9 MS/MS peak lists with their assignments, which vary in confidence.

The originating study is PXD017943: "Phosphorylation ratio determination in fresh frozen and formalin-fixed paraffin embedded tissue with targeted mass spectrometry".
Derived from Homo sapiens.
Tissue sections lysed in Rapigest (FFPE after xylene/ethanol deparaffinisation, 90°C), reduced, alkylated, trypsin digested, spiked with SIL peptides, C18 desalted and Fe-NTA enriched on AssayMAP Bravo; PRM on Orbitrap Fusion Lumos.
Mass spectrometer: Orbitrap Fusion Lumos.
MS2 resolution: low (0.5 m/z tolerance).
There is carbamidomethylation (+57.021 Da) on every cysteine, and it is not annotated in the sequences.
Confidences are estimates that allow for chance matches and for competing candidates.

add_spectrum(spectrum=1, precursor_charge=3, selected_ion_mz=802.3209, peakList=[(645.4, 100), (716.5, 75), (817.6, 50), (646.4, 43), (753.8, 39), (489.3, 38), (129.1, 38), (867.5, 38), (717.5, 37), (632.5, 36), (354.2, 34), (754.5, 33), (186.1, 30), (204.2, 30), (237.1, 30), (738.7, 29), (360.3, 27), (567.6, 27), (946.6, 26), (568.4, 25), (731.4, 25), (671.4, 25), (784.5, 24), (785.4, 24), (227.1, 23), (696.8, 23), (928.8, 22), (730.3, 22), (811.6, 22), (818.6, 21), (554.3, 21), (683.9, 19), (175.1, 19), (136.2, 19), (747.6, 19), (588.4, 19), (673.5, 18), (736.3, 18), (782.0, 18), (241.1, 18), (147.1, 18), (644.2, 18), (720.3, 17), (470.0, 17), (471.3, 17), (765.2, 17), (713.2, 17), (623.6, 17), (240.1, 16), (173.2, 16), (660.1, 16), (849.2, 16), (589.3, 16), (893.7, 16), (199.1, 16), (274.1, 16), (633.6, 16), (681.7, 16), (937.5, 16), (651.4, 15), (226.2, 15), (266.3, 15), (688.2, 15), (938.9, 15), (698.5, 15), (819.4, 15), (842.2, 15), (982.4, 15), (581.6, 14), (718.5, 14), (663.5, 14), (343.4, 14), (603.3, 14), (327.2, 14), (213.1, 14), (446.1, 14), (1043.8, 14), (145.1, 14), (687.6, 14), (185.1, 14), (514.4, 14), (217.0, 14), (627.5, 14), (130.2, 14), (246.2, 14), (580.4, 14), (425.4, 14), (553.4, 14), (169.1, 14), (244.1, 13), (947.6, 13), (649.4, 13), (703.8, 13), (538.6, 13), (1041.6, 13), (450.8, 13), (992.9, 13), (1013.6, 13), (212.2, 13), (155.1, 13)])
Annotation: y1-H2O = 129.1; y1 = 147.1; b2-H2O = 199.1; b2 = 217.0; y2 = 246.2; b3 = 354.2; y3 = 360.3; y4 = 489.3; y10++ = 538.6; b5 = 580.4; y5 = 588.4; y6 = 645.4; y6 M+1 = 646.4; b6-H2O = 649.4; y7 = 716.5; y7 M+1 = 717.5; b12++ = 730.3; b7 = 754.5; y8 = 817.6; y8 M+1 = 818.6; b8 = 867.5; y9 = 946.6; y9 M+1 = 947.6
Rank 1: SEHPESSLS[Phospho]S[Phospho]EEETAGVENVK (more likely than not, 70%); SEHPES[Phospho]SLS[Phospho]SEEETAGVENVK (less likely, 10%); SEHPES[Phospho]SLSS[Phospho]EEETAGVENVK (less likely, 5%); SEHPESS[Phospho]LS[Phospho]SEEETAGVENVK (less likely, 5%)
Too few site-determining ions to place the modification firmly.
Protein's organism: Homo sapiens

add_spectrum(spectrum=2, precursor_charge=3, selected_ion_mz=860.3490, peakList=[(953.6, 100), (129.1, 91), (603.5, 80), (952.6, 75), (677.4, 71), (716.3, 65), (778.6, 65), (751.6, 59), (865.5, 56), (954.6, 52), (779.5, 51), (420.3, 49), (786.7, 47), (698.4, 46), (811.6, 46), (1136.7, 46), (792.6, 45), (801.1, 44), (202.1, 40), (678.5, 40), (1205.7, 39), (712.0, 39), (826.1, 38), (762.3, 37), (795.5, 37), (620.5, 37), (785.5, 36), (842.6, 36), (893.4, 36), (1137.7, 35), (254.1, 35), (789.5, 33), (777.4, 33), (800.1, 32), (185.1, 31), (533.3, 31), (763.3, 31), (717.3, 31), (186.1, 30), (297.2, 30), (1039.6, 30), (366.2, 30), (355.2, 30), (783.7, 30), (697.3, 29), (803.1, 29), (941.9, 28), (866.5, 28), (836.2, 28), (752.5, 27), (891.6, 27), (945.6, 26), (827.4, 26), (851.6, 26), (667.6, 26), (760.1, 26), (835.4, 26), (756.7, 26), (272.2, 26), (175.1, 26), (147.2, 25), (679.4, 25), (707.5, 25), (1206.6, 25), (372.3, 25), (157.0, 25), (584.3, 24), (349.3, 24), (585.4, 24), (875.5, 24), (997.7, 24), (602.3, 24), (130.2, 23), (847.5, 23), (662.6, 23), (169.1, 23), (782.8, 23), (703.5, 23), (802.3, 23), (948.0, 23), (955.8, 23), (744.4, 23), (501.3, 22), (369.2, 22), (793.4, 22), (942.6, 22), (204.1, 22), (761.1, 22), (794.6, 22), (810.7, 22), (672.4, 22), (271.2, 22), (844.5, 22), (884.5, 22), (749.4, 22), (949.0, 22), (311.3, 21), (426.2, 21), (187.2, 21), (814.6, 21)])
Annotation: y1 or y3++ = 175.1; a2 = 254.1; b3-H3PO4 = 271.2; y3 = 349.3; b3 = 369.2; b4-H3PO4 = 372.3; y4 = 420.3; b5-H3PO4 = 501.3; y5 = 533.3; y6 = 620.5; y14-H3PO4++ = 667.6; y7 = 677.4; y7 M+1 = 678.5; y14++ = 716.3; y8 = 778.6; b14++ = 814.6; y9-H2O = 847.5; y18-H3PO4++ = 851.6; y9 = 865.5; y9 M+1 = 866.5; b7 = 893.4; y10 = 952.6; y11 = 1039.6; y12 = 1136.7; y12 M+1 = 1137.7
Rank 1: S[Phospho]NSTET[Phospho]LSPAKS[Phospho]PSSSTGSIASSR (highly likely, 85%); S[Phospho]NSTET[Phospho]LS[Phospho]PAKSPSSSTGSIASSR (less likely, 15%)
Too few site-determining ions to place the modification firmly.
Molecular formula: C93H162N29O50P3
Theoretical neutral mass: 2578.0238 Da
Protein's organism: Homo sapiens

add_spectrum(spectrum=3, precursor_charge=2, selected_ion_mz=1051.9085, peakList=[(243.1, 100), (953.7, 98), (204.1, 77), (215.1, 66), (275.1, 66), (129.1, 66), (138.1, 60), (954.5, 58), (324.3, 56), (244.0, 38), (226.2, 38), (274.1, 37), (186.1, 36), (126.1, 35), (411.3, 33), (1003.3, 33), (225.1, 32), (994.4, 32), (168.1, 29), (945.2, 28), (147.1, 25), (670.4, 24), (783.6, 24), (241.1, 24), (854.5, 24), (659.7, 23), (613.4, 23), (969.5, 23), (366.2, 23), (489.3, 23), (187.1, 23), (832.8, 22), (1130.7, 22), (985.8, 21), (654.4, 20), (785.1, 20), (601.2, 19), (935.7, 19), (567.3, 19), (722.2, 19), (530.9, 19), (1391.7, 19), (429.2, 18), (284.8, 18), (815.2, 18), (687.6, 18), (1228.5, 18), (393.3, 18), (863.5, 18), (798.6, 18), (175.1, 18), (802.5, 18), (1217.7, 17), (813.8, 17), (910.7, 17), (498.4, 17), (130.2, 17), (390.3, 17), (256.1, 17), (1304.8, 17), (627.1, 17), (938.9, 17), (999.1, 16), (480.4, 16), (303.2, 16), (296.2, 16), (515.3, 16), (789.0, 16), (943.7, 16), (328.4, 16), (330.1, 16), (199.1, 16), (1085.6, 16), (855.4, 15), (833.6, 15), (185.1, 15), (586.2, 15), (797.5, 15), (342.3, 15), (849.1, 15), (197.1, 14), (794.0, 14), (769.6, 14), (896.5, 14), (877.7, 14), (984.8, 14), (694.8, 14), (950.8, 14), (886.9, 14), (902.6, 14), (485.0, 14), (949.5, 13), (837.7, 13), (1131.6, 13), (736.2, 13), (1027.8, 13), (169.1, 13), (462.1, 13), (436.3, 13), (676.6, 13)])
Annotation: y1-H2O = 129.1; y1 = 147.1; a2 = 215.1; b2-H2O = 225.1; b2 = 243.1; y2 = 275.1; b3-H2O = 324.3; b3 = 342.3; y3 = 390.3; b4-H2O = 411.3; b4 = 429.2; y4 = 489.3; y6 = 785.1; y7-H3PO4 = 802.5; parent-H3PO4++ = 1003.3; y11-H3PO4 = 1228.5
Rank 1: ELVSSSSSGSDS[Phospho]DS[Phospho]EVDKK (more likely than not, 75%); ELVSSSSSGS[Phospho]DSDS[Phospho]EVDKK (less likely, 10%)
Too few site-determining ions to place the modification firmly.
Protein's organism: Homo sapiens

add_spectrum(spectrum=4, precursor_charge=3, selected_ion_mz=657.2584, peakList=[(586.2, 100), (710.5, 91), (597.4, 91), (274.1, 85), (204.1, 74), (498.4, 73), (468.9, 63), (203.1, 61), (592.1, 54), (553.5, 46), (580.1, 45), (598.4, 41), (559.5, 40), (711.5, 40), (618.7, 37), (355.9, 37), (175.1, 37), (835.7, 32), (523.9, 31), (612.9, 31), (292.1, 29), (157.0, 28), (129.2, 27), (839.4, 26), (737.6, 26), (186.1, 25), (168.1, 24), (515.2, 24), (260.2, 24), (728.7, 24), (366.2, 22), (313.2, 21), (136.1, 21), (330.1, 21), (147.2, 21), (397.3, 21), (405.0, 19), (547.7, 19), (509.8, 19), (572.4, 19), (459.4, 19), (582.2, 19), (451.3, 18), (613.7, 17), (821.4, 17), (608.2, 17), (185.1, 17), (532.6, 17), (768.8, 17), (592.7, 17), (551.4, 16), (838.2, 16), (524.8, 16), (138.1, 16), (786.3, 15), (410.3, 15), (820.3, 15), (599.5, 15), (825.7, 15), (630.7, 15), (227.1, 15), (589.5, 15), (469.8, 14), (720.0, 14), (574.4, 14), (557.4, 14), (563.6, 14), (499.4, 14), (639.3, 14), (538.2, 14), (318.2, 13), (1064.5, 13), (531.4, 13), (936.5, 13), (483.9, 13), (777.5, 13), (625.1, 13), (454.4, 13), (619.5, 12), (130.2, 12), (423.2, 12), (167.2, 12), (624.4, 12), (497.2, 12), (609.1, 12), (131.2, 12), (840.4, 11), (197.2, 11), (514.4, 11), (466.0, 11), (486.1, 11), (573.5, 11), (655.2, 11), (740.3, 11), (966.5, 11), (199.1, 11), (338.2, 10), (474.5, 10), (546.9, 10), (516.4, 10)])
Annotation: y1 = 147.2; a2 = 175.1; b2 = 203.1; y2 = 260.2; b3 = 318.2; y6++ = 355.9; y3 = 397.3; y8++ or b8-H3PO4++ = 468.9; y4 = 498.4; y4 M+1 = 499.4; b5-H3PO4 = 515.2; b5-H3PO4 M+1 = 516.4; y5 = 597.4; y5 M+1 = 598.4; y6 = 710.5; y6 M+1 = 711.5; y7 = 839.4; y7 M+1 = 840.4; y8 = 936.5
Rank 1: SDDS[Phospho]KS[Phospho]SS[Phospho]PELVTHLK (about even, 40%); SDDSKS[Phospho]S[Phospho]S[Phospho]PELVTHLK (less likely, 30%); SDDS[Phospho]KS[Phospho]S[Phospho]SPELVTHLK (less likely, 15%); SDDS[Phospho]KSS[Phospho]S[Phospho]PELVTHLK (less likely, 15%)
Too few site-determining ions to place the modification firmly.
Protein's organism: Homo sapiens

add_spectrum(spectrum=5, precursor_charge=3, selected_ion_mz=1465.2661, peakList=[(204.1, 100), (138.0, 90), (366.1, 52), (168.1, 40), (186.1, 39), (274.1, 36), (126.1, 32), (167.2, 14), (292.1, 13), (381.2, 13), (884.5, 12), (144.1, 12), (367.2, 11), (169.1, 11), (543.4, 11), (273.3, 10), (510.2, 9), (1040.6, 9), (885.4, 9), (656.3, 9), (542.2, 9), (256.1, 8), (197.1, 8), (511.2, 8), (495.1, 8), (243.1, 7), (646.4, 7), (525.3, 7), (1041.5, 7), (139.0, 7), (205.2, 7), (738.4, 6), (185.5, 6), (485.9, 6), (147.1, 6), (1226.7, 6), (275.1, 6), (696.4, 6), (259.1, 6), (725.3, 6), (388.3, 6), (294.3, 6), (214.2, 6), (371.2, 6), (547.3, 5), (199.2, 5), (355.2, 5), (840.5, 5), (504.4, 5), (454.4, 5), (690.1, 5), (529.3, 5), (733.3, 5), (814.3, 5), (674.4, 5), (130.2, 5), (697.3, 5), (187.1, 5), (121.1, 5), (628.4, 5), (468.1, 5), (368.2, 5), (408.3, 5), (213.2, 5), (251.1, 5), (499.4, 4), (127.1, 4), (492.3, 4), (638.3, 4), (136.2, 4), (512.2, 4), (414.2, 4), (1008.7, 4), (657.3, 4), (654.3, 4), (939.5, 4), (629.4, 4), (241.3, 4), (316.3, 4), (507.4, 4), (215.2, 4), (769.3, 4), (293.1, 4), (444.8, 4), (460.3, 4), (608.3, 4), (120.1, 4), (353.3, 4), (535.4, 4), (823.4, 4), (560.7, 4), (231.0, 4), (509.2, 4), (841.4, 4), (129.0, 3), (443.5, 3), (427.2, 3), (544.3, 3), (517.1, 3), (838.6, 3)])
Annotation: none
Rank 1: unknown

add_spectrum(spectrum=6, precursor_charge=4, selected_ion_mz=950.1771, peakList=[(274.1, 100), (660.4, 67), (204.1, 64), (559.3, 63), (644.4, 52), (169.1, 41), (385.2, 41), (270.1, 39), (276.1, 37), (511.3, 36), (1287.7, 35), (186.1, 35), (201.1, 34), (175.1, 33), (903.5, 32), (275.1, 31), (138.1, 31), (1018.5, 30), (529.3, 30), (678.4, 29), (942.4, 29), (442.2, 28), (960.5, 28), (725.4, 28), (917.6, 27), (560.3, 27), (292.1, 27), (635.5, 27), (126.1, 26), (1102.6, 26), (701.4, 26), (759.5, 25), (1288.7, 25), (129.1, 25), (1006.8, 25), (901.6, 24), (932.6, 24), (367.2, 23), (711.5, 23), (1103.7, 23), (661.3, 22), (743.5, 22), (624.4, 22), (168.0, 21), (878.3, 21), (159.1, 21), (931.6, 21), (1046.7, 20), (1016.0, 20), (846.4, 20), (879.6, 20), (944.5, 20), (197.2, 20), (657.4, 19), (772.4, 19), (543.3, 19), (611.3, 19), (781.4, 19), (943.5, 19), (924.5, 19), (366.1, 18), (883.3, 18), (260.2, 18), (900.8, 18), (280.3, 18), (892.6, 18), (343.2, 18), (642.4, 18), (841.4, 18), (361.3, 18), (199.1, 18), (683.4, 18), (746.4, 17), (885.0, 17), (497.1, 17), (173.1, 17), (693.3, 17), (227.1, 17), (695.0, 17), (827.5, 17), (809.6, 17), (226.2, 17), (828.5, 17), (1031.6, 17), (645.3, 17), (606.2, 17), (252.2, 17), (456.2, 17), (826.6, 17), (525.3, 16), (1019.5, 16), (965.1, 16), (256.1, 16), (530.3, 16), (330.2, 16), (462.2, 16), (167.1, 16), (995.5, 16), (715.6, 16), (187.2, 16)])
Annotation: none
Rank 1: no confident match

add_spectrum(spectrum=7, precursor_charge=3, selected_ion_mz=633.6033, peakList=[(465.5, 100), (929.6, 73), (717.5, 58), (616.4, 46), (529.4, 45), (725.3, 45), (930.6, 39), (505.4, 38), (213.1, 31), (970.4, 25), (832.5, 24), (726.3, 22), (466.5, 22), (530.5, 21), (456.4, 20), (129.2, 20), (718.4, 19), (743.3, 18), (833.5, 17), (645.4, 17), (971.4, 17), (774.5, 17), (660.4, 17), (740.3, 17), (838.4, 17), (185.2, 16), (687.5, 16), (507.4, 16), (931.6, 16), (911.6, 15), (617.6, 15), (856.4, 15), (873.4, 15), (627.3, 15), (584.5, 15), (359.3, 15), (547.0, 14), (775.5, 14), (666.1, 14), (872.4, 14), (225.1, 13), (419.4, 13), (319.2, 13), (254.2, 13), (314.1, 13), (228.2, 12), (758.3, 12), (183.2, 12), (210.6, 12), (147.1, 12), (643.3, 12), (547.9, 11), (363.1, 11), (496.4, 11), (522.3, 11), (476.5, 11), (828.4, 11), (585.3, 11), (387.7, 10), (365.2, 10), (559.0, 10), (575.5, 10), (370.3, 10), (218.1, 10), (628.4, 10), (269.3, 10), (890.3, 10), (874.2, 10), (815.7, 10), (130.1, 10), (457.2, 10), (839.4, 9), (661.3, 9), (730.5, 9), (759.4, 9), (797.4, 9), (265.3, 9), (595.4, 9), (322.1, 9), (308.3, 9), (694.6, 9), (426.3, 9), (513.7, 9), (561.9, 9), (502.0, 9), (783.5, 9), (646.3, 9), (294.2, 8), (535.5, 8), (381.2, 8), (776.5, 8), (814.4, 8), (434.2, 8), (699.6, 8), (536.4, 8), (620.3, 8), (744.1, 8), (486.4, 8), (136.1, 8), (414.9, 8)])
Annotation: y1-H2O = 129.2; y1 = 147.1; y2 = 218.1; b2 = 225.1; b3-H3PO4 = 294.2; y3 = 319.2; y9++ = 465.5; y10++ = 522.3; y5 = 529.4; y5 M+1 = 530.5; y6 = 616.4; y7 = 717.5; y7 M+1 = 718.4; b6-H2O or b13-H2O++ = 725.3; b6 = 743.3; b6 M+1 = 744.1; b7-H3PO4 = 758.3; y8 = 832.5; b7 = 856.4; b8-H3PO4 = 872.4; y9 = 929.6; y9 M+1 = 930.6; b8 = 970.4; b8 M+1 = 971.4
Rank 1: SHS[Phospho]S[Phospho]PSLNPDTSPITAK (about even, 60%); SHSS[Phospho]PS[Phospho]LNPDTSPITAK (less likely, 20%); SHS[Phospho]SPS[Phospho]LNPDTSPITAK (less likely, 10%); S[Phospho]HSS[Phospho]PSLNPDTSPITAK (less likely, 10%)
Too few site-determining ions to place the modification firmly.
Protein's organism: Homo sapiens

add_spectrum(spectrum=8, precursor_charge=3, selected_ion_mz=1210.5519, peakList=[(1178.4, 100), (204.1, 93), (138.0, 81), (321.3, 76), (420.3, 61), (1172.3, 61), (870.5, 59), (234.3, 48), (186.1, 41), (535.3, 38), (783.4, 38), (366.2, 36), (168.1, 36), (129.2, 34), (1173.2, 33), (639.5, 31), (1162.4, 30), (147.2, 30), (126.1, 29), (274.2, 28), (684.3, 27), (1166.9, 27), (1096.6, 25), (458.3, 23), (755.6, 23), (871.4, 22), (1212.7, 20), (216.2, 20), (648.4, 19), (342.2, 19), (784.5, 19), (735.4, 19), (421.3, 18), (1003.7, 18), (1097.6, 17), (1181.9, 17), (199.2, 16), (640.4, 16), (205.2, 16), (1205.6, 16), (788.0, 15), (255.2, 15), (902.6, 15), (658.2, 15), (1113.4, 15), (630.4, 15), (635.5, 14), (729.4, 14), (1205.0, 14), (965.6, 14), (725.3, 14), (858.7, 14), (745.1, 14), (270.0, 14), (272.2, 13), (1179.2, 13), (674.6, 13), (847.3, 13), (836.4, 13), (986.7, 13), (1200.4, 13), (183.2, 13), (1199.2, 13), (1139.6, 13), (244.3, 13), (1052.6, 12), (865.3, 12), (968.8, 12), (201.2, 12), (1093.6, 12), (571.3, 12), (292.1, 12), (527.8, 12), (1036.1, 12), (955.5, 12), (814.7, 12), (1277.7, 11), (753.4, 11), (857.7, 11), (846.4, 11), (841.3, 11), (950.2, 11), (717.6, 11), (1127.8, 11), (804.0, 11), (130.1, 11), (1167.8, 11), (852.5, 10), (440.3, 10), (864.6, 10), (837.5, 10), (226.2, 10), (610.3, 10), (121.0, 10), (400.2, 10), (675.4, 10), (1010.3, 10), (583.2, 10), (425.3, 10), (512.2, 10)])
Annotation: y1-H2O = 129.2; y1 = 147.2; y2 = 234.3; b2-NH3 = 255.2; b2 = 272.2; y3 = 321.3; y4 = 420.3; y4 M+1 = 421.3; b3 = 458.3; y5 = 535.3; y6-H2O = 630.4; y12++ = 639.5; y6 = 648.4; b5 = 684.3; y7 = 735.4; b6 = 783.4; b6 M+1 = 784.5; y8 = 836.4; b15++ = 864.6; b7 = 870.5; b7 M+1 = 871.4; y9 = 965.6; y10 = 1093.6; b9 = 1096.6; b9 M+1 = 1097.6; y31+++ = 1172.3; y12 = 1277.7
Rank 1: DRWPEVSPEDTQSLSLSEES[Phospho]PSKETSLDVSSK (about even, 40%); DRWPEVSPEDT[Phospho]QSLSLSEESPSKETSLDVSSK (less likely, 25%); DRWPEVSPEDTQSLSLS[Phospho]EESPSKETSLDVSSK (less likely, 15%); DRWPEVSPEDTQS[Phospho]LSLSEESPSKETSLDVSSK (less likely, 15%)
Too few site-determining ions to place the modification firmly.
Protein's organism: Homo sapiens

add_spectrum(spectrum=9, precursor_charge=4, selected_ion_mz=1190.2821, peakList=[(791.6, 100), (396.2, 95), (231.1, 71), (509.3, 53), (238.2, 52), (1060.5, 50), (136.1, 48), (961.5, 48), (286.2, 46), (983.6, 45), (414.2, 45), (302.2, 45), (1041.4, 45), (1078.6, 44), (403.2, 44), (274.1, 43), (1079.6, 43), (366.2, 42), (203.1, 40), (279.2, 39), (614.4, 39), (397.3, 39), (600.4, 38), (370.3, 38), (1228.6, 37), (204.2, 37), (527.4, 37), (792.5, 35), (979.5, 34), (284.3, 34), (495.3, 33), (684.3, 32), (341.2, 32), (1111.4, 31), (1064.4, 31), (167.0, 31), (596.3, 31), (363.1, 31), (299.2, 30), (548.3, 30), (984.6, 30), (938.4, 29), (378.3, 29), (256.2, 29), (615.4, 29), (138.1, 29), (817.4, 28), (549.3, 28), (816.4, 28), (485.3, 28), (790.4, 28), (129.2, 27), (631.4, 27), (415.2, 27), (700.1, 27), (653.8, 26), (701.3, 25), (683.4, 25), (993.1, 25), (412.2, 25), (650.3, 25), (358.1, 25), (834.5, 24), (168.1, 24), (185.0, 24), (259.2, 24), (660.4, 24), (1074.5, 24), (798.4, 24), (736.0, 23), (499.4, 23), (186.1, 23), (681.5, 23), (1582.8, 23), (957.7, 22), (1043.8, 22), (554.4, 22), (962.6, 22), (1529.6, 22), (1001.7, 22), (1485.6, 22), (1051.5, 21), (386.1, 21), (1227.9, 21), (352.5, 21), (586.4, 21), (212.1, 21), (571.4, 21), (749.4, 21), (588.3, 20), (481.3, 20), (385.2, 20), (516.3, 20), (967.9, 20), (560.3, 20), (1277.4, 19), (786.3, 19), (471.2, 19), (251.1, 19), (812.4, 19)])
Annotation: none
Rank 1: none found